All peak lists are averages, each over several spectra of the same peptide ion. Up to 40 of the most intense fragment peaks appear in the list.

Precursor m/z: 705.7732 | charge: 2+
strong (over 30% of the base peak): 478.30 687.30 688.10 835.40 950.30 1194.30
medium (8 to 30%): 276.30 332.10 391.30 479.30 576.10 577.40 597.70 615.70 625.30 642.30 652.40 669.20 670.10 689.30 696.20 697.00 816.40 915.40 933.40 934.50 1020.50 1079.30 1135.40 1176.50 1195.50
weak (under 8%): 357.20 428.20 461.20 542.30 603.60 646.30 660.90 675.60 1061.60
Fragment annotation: y(2) +EK at 276.30, y(3) +D at 391.30, y(4) +S at 478.30, y(5) +V at 577.40, y(7) +EE at 835.40, y(8) +D at 950.30, y(9) +E at 1079.30, y(10) +D at 1194.30, y(10) 2+ at 597.70, b(3) +SED at 332.10, b(5) +ED at 576.10, b(8) +EEV at 933.40, b(9) +S at 1020.50, b(10) +D at 1135.40, y(9)-H2O at 1061.60, y(10)-H2O at 1176.50, b(6)-H2O at 687.30, b(7)-H2O at 816.40, b(8)-H2O at 915.40, precursor-H2O 2+ at 697.00, y(4) M+1 at 479.30, b(8) M+1 at 934.50, y(10) M+1 at 1195.50
Best candidate: SEDEDEEVSDEK
Assignment confidence: high
Backbone bonds with an ion: 8 of 11 | Protein: Sphingosine N-acyltransferase lac1 (lac1, O59735) | Location: 366-377 | Order taken from the database: S1-E2, E11-K12

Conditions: Source species: Schizosaccharomyces pombe. Fragment ions were generated by CID. The fragment scans are low resolution (about ±0.5 m/z).